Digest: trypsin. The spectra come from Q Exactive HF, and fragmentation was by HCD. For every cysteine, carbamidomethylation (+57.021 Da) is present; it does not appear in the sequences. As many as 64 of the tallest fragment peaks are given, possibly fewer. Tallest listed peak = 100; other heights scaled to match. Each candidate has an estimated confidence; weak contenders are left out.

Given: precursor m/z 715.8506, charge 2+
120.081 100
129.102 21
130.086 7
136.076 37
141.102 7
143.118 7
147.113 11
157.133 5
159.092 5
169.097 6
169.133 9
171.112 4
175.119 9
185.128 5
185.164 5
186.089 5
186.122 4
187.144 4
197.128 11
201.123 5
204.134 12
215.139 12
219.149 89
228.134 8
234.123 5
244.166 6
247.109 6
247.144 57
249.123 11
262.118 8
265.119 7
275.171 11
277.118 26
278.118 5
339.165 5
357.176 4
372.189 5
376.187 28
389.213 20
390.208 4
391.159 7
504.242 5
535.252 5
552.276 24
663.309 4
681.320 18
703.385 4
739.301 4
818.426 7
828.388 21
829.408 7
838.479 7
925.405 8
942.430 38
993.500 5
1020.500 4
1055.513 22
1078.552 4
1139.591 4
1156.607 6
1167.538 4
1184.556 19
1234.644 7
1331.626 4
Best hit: VFEINFEYNAGK [firm]
Formula: C67H95N15O20 | Theoretical neutral mass: 1429.6878 Da | Intensity explained: 78% | Bond coverage: 11 of 11 | Order taken from the database: none
Fragment assignments:
mz,ion
120.081,imm(F)
129.102,y1-H2O
130.086,y1-NH3
136.076,imm(Y)
147.113,y1
186.089,int. NA
186.122,y2-H2O
204.134,y2
219.149,a2
228.134,int. IN
234.123,int. NF-CO
247.144,b2
249.123,int. FE-CO
262.118,int. NF
275.171,y3
277.118,int. FE
339.165,int. EIN-H2O
357.176,int. EIN
372.189,y4-NH3
376.187,b3
389.213,y4
391.159,int. NFE
504.242,int. FEIN
535.252,y5-NH3
552.276,y5
663.309,y6-H2O
681.320,y6
828.388,y7
925.405,y8-NH3
942.430,y8
1055.513,y9
1167.538,y10-NH3
1184.556,y10
1331.626,y11